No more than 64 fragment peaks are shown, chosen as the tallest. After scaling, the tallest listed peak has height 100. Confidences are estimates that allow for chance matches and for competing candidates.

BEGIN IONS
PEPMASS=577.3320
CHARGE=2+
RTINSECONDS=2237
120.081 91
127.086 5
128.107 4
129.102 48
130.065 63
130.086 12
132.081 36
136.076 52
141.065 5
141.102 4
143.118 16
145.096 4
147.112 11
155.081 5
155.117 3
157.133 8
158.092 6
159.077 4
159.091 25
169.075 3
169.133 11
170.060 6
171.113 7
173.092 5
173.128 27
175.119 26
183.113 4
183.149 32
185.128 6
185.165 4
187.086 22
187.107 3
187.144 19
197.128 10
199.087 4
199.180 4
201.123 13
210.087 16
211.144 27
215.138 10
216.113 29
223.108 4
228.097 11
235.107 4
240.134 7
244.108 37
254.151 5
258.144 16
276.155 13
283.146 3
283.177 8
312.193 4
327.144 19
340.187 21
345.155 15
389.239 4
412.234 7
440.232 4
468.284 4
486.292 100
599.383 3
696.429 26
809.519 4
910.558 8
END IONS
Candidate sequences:
1) GWTLPIPLEK - 99%
Mods: none | Monoisotopic mass: 1152.6543 Da | Precursor mass error: -4.2 ppm | Matched intensity: 39% | Backbone bonds with an ion: 7 of 9
Explained peaks:
129.102  y1-H2O
130.086  y1-NH3
147.112  y1
159.091  imm(W)
216.113  a2
244.108  b2
258.144  y2-H2O
276.155  y2
312.193  TLP internal
327.144  b3-H2O
340.187  PLE internal
345.155  b3
389.239  y3
440.232  b4-H2O
468.284  y4-H2O
486.292  y4
696.429  y6
809.519  y7
910.558  y8

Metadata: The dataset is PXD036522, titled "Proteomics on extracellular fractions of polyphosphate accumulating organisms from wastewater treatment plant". The sample: organism: polyphosphate accumulating organism enrichment (Ca. Accumulibacter, Dechloromonas); material: extracellular polymeric substances of enrichment biomass; treatment: 13C-acetate labelling; medium: mineral medium with acetate and yeast extract; setting: anaerobic-aerobic sequencing batch reactor, end of aerobic phase; extract: alkaline EPS extraction (0.1 M NaOH, 80 °C). Cleaved with trypsin. Instrument: Q Exactive, HCD.